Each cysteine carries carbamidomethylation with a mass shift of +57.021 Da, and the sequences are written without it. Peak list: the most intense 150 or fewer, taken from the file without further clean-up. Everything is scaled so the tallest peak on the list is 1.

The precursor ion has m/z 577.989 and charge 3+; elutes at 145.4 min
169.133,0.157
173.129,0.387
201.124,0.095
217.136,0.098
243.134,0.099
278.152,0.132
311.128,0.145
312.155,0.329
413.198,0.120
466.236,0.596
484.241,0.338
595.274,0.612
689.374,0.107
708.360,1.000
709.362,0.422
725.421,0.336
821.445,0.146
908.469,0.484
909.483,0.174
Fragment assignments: {"278.152": "y2 +MK", "466.236": "y4 +ST", "595.274": "y5 +E", "708.360": "y6 +I", "821.445": "y7 +I", "908.469": "y8 +S", "725.421": "b7", "173.129": "SI-CO internal", "201.124": "SI internal", "243.134": "IE internal", "312.155": "PVD internal", "484.241": "PVDTA internal", "709.362": "y6 M+1"}
Proposed peptide: LKPVDTAVSIIESTMK - high
Matched intensity: 86%
Backbone bonds with an ion: 7 of 15
From protein: Ca2+-dependent membrane-binding protein annexin (THAPSDRAFT_268316, B8BV10)
Protein positions: 247-262
Measured neutral mass: 1730.945 Da

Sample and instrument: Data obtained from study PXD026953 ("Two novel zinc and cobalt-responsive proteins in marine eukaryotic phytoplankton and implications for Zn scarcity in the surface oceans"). Sample conditions: organism: Thalassiosira pseudonana; strain: CCMP1335; material: whole cells; treatment: cobalt added (no zinc); time: log phase; medium: EDTA-buffered trace metal seawater medium. Protease for the digest: trypsin. Recorded on Q Exactive.